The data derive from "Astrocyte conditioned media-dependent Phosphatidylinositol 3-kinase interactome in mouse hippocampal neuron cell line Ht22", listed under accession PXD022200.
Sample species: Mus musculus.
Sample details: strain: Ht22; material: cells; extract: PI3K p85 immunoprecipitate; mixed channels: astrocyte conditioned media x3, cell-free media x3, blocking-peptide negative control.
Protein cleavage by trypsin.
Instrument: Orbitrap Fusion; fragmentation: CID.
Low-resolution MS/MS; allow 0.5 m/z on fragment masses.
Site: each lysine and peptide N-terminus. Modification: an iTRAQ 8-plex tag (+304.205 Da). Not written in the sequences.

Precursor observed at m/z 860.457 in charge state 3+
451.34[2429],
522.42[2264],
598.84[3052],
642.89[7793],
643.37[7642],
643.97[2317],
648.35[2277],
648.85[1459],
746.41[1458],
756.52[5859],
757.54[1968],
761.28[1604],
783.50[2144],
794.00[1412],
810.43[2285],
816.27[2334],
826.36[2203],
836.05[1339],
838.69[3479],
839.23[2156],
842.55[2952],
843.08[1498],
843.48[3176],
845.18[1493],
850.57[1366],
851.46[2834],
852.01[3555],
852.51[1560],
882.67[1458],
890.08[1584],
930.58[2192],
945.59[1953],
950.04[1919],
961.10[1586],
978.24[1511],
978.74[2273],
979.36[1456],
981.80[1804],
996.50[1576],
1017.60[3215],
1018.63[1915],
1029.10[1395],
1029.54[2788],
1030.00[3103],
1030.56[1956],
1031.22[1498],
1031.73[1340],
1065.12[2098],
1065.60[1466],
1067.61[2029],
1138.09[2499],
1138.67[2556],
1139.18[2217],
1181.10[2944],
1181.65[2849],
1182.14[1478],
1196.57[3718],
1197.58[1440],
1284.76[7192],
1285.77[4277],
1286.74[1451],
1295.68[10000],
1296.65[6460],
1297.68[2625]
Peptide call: SMMN[+0.9840]GGLAEVPGLSFNFAK
Assignment confidence: 90%
Chemical formula: C101[13C]14H183N27[15N]2O33S2
Bonds covered: 11 of 18
Residues whose order the peaks leave open: S1-M2, M3-G5, G6-L7, P11-L13, N16-F17
Peak annotations:
451.34[2429] <y1>,
522.42[2264] <y2>,
598.84[3052] <b9++>,
642.89[7793] <y9++>,
643.37[7642] <n/a>,
643.97[2317] <n/a>,
648.35[2277] <b10++>,
648.85[1459] <n/a>,
746.41[1458] <n/a>,
756.52[5859] <n/a>,
757.54[1968] <n/a>,
761.28[1604] <n/a>,
783.50[2144] <y4>,
794.00[1412] <n/a>,
810.43[2285] <n/a>,
816.27[2334] <n/a>,
826.36[2203] <b5>,
836.05[1339] <n/a>,
838.69[3479] <n/a>,
839.23[2156] <n/a>,
842.55[2952] <n/a>,
843.08[1498] <n/a>,
843.48[3176] <n/a>,
845.18[1493] <n/a>,
850.57[1366] <n/a>,
851.46[2834] <n/a>,
852.01[3555] <n/a>,
852.51[1560] <n/a>,
882.67[1458] <n/a>,
890.08[1584] <b15-H2O++>,
930.58[2192] <y5>,
945.59[1953] <n/a>,
950.04[1919] <n/a>,
961.10[1586] <n/a>,
978.24[1511] <n/a>,
978.74[2273] <n/a>,
979.36[1456] <n/a>,
981.80[1804] <n/a>,
996.50[1576] <b7>,
1017.60[3215] <y6>,
1018.63[1915] <y6 isotope>,
1029.10[1395] <y17++>,
1029.54[2788] <n/a>,
1030.00[3103] <n/a>,
1030.56[1956] <n/a>,
1031.22[1498] <n/a>,
1031.73[1340] <n/a>,
1065.12[2098] <b18++>,
1065.60[1466] <n/a>,
1067.61[2029] <b8>,
1138.09[2499] <n/a>,
1138.67[2556] <n/a>,
1139.18[2217] <n/a>,
1181.10[2944] <n/a>,
1181.65[2849] <n/a>,
1182.14[1478] <n/a>,
1196.57[3718] <b9>,
1197.58[1440] <b9 isotope>,
1284.76[7192] <y9>,
1285.77[4277] <y9 isotope>,
1286.74[1451] <n/a>,
1295.68[10000] <b10>,
1296.65[6460] <b10 isotope>,
1297.68[2625] <n/a>